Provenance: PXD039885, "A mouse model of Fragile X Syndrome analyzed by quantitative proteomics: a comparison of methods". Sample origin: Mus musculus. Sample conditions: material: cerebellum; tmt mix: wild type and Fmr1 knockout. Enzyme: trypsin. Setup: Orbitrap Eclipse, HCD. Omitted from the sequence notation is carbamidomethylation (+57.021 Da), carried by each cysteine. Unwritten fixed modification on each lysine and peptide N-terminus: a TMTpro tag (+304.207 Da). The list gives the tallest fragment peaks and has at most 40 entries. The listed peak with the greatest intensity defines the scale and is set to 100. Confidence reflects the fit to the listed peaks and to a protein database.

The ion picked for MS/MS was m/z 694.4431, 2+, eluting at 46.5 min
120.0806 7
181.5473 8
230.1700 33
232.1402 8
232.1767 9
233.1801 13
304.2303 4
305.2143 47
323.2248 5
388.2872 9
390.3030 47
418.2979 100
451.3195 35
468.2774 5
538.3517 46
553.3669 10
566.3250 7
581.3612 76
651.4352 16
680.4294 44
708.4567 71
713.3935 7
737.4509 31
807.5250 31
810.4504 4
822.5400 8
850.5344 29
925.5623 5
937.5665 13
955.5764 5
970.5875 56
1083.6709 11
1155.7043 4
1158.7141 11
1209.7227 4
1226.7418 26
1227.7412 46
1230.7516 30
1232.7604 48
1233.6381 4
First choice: IYVGLSK (99%)
Precursor mass error: -1.1 ppm
Backbone bonds with an ion: 6 of 6
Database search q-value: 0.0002
From protein: SWI/SNF-related matrix-associated actin-dependent regulator of chromatin subfamily A member 5 (Smarca5, Q91ZW3)
Residues: 411-417
Taxon: Mus musculus
Residues whose order the peaks leave open: none
Fragment ions:
| m/z | ion |
|---|---|
| 451.3195 | y1 |
| 538.3517 | y2 |
| 651.4352 | y3 |
| 708.4567 | y4 |
| 807.5250 | y5 |
| 970.5875 | y6 |
| 418.2979 | b1 |
| 581.3612 | b2 |
| 680.4294 | b3 |
| 737.4509 | b4 |
| 850.5344 | b5 |
| 937.5665 | b6 |
| 390.3030 | a1 |
| 553.3669 | a2 |
| 822.5400 | a5 |
| 305.2143 | intact tag |